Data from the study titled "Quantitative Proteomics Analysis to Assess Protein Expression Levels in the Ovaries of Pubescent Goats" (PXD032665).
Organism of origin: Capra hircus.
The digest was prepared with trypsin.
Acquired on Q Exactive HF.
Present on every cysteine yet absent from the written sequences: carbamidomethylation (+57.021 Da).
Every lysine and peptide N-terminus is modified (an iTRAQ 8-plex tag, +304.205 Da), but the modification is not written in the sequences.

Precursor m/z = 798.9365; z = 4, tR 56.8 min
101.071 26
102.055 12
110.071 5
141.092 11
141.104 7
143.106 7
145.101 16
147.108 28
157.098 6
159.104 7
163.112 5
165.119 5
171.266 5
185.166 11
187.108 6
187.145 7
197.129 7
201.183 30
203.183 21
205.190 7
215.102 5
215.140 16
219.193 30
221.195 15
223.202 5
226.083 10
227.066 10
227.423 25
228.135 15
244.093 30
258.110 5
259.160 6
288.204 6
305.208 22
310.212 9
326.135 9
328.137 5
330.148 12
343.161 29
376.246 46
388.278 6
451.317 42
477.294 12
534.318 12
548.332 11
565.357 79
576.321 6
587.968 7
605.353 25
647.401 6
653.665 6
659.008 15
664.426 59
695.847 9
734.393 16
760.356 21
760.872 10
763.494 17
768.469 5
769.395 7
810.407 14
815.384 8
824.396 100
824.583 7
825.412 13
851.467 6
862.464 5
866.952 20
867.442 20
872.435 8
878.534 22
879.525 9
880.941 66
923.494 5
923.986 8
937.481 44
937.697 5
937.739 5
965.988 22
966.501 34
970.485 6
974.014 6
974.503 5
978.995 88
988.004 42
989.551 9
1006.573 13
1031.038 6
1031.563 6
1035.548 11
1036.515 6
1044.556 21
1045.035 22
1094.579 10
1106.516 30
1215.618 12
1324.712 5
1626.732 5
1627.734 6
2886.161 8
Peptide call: ATGAEQEDQREQLLTLVQDVVNK (confident)
Theoretical neutral mass: 3191.7247 Da
Mass error: -2.5 ppm
Bond coverage: 20 of 22
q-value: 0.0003
Protein: AIG1-type G domain-containing protein (LOC102170866, A0A452EH55)
Location: 185-207
Taxon: Capra hircus
Measured neutral mass: 3191.717 Da
Order not fixed by the main ion series: E7-D8, Q9-R10
Fragment ions:
101.071: Imm-Q
102.055: Imm-E
187.108: int DV-CO
187.145: int LT-CO
197.129: int LT-H2O
215.102: int DV
215.140: int LT
228.135: int VQ
244.093: int DQ
258.110: int EQ
343.161: int VQD
376.246: b1
451.317: y1
477.294: b2
534.318: b3
548.332: y2-NH3
565.357: y2
605.353: b4
647.401: y3-NH3
664.426: y3
695.847: b10^2
734.393: b5
760.356: b11^2
763.494: y4
815.384: b12-H2O^2
824.396: b12^2
862.464: b6
872.435: b13-NH3^2
878.534: y5
880.941: b13^2
937.481: b14^2
978.995: b15-H2O^2
988.004: b15^2
989.551: y6-NH3
1006.573: y6
1035.548: b16-H2O^2
1044.556: b16^2
1106.516: b8
1215.618: b19^2